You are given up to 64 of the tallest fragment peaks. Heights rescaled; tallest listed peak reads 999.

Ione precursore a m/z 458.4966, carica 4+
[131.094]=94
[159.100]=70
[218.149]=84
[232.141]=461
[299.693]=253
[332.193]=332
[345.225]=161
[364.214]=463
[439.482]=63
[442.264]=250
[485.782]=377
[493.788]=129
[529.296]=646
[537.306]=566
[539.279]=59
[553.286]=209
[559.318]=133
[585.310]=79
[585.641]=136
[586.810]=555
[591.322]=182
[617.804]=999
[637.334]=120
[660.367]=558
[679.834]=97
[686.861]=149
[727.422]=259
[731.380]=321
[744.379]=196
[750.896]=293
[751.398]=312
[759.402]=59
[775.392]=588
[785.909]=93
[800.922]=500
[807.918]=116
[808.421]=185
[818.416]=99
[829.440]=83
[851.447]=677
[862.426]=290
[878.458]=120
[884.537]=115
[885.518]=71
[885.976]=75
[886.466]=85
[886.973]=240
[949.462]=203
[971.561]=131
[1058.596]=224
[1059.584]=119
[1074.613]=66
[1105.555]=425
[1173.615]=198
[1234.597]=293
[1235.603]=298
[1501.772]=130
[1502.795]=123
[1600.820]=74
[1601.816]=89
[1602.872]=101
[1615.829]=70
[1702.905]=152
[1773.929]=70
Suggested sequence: ISNQVTDSSRERPITK [firm]
Theoretical neutral mass: 1829.9595 Da
Bond coverage: 13 of 15
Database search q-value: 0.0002
Source protein: Disheveled-associated activator of morphogenesis 1 (Daam1, Q8BPM0)
Precursor neutral mass: 1829.957 Da
Order not fixed by the main ion series: I1-S2, R12-P13
Fragment ions: z1 131.094, z2 232.141, z3 345.225, z5 2+ 299.693, z6 727.422, z6 2+ 364.214, z7 2+ 442.264, z8 2+ 485.782, z9 2+ 529.296, z10 2+ 586.810, z11 2+ 637.334, z12 2+ 686.861, z13 2+ 750.896, z14 2+ 807.918, c2 218.149, c3 332.193, c5 559.318, c6 660.367, c7 775.392, c8 862.426, c9 949.462, c10 1105.555, c10 2+ 553.286, c11 1234.597, c11 2+ 617.804, c13 2+ 744.379, c14 2+ 800.922, c15 2+ 851.447, z8+H 971.561, z9+H 1058.596, z10+H 1173.615, z14+H 1615.829, z13 2+ isotope 751.398, z14 2+ isotope 808.421, c11 isotope 1235.603

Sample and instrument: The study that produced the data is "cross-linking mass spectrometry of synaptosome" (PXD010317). Taxonomy: Mus musculus. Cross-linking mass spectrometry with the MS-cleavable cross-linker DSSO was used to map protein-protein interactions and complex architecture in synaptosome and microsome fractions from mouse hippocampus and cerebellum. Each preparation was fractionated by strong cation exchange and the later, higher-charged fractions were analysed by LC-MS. The sample: run type: fraction series; strain: C57BL/6; material: hippocampus; extract: synaptosome fraction; treatment: DSSO cross-linking; fraction: SCX fraction 18. Digestion protease: trypsin. MS instrument: LTQ Orbitrap Elite | fragmentation: ETD.